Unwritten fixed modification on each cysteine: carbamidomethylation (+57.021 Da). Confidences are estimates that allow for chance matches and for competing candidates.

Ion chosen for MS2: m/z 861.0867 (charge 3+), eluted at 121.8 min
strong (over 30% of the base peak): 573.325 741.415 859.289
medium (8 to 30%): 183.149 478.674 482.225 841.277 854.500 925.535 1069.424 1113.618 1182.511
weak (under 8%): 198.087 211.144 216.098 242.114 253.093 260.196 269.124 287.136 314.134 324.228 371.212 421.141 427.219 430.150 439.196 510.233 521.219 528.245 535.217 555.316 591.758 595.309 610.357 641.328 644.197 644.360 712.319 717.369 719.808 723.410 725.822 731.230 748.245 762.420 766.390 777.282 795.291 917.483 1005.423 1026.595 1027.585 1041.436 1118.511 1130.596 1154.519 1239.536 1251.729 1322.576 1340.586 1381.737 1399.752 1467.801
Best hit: HDDM(ox)ESQPLIGTQSTAIPAPTDLK
Conf.: confident
Molecular formula: C109H177N29O41S | Theoretical neutral mass: 2580.2377 Da | Mass error: +0.2 ppm | Cleavages seen: 17 of 23
Fragment annotation:
y7+ 741.415
b7+ 859.289
y5+ 573.325
b9+ 1069.424
b10+ 1182.511
y8+ 854.500
b7-H2O+ 841.277
y11+ 1113.618
b8++ 478.674
y9+ 925.535
internal PL-CO 183.149
internal PAPTD 482.225
internal PL 211.144
y10+ 1026.595
y14+ 1399.752
internal PTD 314.134
b5+ 644.197
b6+ 731.230
y6+ 644.360
b7-CH4SO+ 795.291
b10++ 591.758
internal PAPTDL 595.309
y2+ 260.196
b7-H2O++ 421.141
b9++ 535.217
b7++ 430.150
b10-CH4SO+ 1118.511
internal PTDL 427.219
b9-CH4SO+ 1005.423
b11+ 1239.536
internal GTQ-H2O 269.124
internal PLIGTQ 610.357
y7-H2O+ 723.410
y5-H2O+ 555.316
internal SQ-H2O 198.087
b2+ 253.093
internal GTQ 287.136
a9+ 1041.436
b13-H2O++ 725.822
b12-H2O+ 1322.576
y7++ 371.212
internal SQ 216.098
y14-H2O+ 1381.737
internal PLI 324.228
b12+ 1340.586
a10+ 1154.519

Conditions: Species sampled: Homo sapiens. The sample: material: saphenous vein tissue; clinical group: normal saphenous vein; extract: 4 M guanidine hydrochloride extract. MS2 fragmentation method: HCD.